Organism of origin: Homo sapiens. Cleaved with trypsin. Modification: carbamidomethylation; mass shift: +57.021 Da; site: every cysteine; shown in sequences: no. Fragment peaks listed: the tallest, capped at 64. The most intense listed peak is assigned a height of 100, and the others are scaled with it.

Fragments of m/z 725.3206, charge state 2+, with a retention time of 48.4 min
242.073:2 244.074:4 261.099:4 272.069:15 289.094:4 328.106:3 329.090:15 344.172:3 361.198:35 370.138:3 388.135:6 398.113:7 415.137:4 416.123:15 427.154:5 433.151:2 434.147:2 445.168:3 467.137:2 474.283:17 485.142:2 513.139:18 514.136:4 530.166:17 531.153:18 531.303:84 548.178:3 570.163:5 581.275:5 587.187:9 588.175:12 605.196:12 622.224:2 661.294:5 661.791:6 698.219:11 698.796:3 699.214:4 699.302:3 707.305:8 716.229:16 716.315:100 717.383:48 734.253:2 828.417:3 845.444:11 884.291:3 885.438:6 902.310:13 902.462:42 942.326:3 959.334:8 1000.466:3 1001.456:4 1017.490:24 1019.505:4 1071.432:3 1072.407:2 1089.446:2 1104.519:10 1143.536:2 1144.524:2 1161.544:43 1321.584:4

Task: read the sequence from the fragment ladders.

Neutral mass 1448.627 Da (precursor m/z 725.3206, 2+).

y fragments, read from the C-terminus, starting with one water and one proton (19.018):
y2 361.198: +342.180 = possibly R + W
y3 474.283: +113.085 = L/I
y4 531.303: +57.020 = G
y5 717.383: +186.080 = W
y6 845.444: +128.061 = Q
y7 902.462: +57.018 = G
y8 1017.490: +115.028 = D
y9 1104.519: +87.029 = S
y10 1161.544: +57.025 = G
y11 1321.584: +160.040 = C(+57.02)
MH+ minus the last y ion: 128.05 = Q

Here is the b series, read from the N-terminus and starting from a proton (1.007):
b2 289.094: +288.087 = possibly C(+57.02) + Q
b4 433.151: +144.057 = possibly G + S
b5 548.178: +115.027 = D
b6 605.196: +57.018 = G
b(n) 1089.446: +484.250 = an unread stretch
Delta mass, final b ion to full peptide (MH+ minus water): 342.18 = possibly R + W

Reading, N- to C-terminus: QCGSDGQWGL{342.180} (unresolved stretches are given as masses). Mass does not tell L from I, so L stands for either.

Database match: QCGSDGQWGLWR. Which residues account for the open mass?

WR weighs 342.180, for the gap of 342.180.
Its calculated mass is 1448.626 Da, and the precursor gives 1448.627.

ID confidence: very strong, 99%
Fragment ions:
261.099 a2
272.069 b2-NH3
289.094 b2
328.106 b3-H2O
329.090 b3-NH3
344.172 y2-NH3
361.198 y2
415.137 b4-H2O
416.123 b4-NH3
433.151 b4
474.283 y3
530.166 b5-H2O
531.153 b5-NH3
531.303 y4
548.178 b5
581.275 y10++
587.187 b6-H2O
588.175 b6-NH3
605.196 b6
661.294 y11++
661.791 y11++ M+1
716.229 b7-NH3
716.315 precursor-H2O++
717.383 y5
828.417 y6-NH3
845.444 y6
885.438 y7-NH3
902.310 b8-NH3
902.462 y7
959.334 b9-NH3
1000.466 y8-NH3
1017.490 y8
1071.432 b10-H2O
1072.407 b10-NH3
1089.446 b10
1104.519 y9
1143.536 y10-H2O
1144.524 y10-NH3
1161.544 y10
1321.584 y11